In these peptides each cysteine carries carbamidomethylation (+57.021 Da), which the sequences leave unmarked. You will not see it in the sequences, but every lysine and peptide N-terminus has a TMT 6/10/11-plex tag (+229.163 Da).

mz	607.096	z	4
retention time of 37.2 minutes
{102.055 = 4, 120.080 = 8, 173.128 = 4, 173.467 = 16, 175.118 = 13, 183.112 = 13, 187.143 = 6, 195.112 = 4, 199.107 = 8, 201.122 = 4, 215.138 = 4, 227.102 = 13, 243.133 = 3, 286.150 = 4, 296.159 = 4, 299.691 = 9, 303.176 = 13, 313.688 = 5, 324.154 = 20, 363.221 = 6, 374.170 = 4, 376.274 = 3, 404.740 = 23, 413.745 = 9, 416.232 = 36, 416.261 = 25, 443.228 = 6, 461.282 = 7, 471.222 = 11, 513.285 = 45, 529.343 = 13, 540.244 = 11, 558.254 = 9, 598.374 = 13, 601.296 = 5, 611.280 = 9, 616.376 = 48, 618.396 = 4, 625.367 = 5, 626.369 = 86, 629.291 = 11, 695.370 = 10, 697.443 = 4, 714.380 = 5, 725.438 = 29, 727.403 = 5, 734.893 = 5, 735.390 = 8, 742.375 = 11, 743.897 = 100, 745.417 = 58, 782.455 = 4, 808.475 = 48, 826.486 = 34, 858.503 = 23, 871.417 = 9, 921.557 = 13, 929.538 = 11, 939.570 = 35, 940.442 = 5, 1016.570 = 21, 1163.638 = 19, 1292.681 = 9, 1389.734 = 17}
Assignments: 102.055 -> imm E; 120.080 -> imm F; 173.128 -> int(VT-CO); 175.118 -> y1; 183.112 -> int(VT-H2O); 187.143 -> int(TL-CO); 195.112 -> int(PP); 199.107 -> int(PE-CO); 201.122 -> int(VT); 215.138 -> int(TL); 227.102 -> int(PE); 243.133 -> int(LE); 286.150 -> y2-NH3; 303.176 -> y2; 324.154 -> int(PPE); 374.170 -> int(PEF); 416.232 -> b2; 416.261 -> y3; 471.222 -> int(PPEF); 513.285 -> b3; 529.343 -> y4; 558.254 -> int(PPEFS); 598.374 -> a4; 616.376 -> y5; 626.369 -> b4; 629.291 -> int(PPEFSA); 695.370 -> y12²⁺; 697.443 -> a5; 725.438 -> b5; 727.403 -> y6-H2O; 734.893 -> y13-H2O²⁺; 735.390 -> y13-NH3²⁺; 743.897 -> y13²⁺; 745.417 -> y6; 808.475 -> b6-H2O; 826.486 -> b6; 858.503 -> y7; 921.557 -> b7-H2O; 929.538 -> y8; 939.570 -> b7; 1016.570 -> y9; 1163.638 -> y10; 1292.681 -> y11; 1389.734 -> y12
Candidates:
#1 ADPIVTLPPEFSALESLLQR (confidence 90%)
Molecular formula: C108[13C]4H182N25[15N]O33; Explained intensity: 85%; Taxon: Chaetomium thermophilum; Residues whose order the peaks leave open: A1-D2

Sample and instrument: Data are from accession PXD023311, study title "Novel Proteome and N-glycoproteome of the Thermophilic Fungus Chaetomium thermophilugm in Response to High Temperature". Taxon: Thermochaetoides thermophila. Experimental condition: strain: CGMCC 3.17990; material: mycelium; medium: CCM medium; time: 3 days growth; temperature: 30, 50 and 55 °C mixed in one TMT set; fraction: 12. Digestion protease: trypsin. The peptide ions were fragmented by HCD; the mass spectrometer was Q Exactive Plus.